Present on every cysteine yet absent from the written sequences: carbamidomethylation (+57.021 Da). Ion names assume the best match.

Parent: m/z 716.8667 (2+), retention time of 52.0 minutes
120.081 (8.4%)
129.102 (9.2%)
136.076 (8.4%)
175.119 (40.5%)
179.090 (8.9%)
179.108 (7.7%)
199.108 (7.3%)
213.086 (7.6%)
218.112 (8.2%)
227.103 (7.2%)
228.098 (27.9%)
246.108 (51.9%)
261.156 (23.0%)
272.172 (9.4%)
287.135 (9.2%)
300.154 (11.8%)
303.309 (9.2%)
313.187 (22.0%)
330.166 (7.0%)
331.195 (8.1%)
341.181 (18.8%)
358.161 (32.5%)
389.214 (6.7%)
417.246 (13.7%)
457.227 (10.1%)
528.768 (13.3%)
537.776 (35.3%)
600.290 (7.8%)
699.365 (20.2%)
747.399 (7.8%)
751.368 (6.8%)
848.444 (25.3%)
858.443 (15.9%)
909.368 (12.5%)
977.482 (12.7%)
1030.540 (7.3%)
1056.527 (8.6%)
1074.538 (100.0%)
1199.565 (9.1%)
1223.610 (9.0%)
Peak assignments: 129.102 y1-H2O | 199.108 int PE-CO | 218.112 a3 | 227.103 int PE | 228.098 b3-H2O | 246.108 b3 | 341.181 b4-H2O | 389.214 y3 | 528.768 y10-H2O++ | 537.776 y10++ | 747.399 y7 | 848.444 y8 | 977.482 y9 | 1056.527 y10-H2O | 1074.538 y10
Leading candidate: SGTLPETGTSINQK, fairly high, 90%
Mods: none; Chemical formula: C59H101N17O24; Mass error: -1.2 ppm; Share of listed intensity explained: 51%; Bonds covered: 6 of 13; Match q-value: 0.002; Neutral mass: 1431.719 Da; Peptide ends: one end was not made by the enzyme

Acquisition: Digestion of the proteins employed trypsin. Dissociation method: HCD.